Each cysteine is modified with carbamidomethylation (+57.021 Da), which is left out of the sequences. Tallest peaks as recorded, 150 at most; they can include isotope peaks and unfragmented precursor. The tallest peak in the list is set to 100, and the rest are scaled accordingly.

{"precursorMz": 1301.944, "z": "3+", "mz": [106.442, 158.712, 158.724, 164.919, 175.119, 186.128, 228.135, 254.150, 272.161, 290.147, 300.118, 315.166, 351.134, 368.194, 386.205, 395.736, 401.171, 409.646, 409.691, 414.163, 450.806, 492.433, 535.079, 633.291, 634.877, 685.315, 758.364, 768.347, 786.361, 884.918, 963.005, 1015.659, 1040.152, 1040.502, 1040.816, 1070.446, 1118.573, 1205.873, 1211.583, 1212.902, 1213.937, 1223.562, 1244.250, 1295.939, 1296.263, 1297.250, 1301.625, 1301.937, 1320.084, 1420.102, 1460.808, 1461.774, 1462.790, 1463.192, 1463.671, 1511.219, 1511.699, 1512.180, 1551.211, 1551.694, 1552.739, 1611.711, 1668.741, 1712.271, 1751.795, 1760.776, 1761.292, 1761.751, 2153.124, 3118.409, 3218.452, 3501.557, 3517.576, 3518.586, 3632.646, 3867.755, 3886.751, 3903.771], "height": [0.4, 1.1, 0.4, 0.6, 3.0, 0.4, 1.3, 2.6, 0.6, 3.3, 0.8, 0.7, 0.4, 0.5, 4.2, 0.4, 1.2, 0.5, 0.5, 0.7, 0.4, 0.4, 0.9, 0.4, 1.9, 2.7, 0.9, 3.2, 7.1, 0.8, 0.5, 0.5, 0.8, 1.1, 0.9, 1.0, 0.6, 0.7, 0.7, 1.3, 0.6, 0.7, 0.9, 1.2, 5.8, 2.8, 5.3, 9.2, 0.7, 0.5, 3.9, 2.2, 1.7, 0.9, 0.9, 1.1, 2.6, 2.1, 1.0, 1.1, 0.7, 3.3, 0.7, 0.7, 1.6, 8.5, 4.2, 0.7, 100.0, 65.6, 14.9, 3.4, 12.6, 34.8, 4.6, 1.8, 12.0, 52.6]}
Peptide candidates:
1. ASLNPSDTPPSVVNEDFLHDLKETNISYSQEADDR (60%)
Assignments: 175.119 y1, 254.150 b3-H2O, 272.161 b3, 290.147 y2, 300.118 int PSD, 315.166 int SLN, 368.194 b4-H2O, 386.205 b4, 414.163 int NPSD, 685.315 b7, 758.364 a8, 768.347 b8-H2O, 786.361 b8, 884.918 y15++, 1070.446 y9, 1295.939 precursor-H2O+++, 1296.263 precursor-NH3+++, 1301.937 precursor+++, 1320.084 y22++, 1511.219 y26++, 1551.211 y27-NH3++, 1751.795 y15-NH3, 3118.409 y27, 3501.557 y31-NH3, 3518.586 y31, 3632.646 y32

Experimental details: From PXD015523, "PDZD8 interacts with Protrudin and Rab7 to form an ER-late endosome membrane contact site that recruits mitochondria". Species sampled: Homo sapiens. The sample: strain: HCT116; material: cells; treatment: DSP crosslinking; extract: immunoprecipitation, on-bead tryptic digest. Cleavage enzyme: trypsin. The spectra were recorded on Q Exactive Plus. Where isotope peaks gave a fragment's charge, it was converted to its singly charged m/z.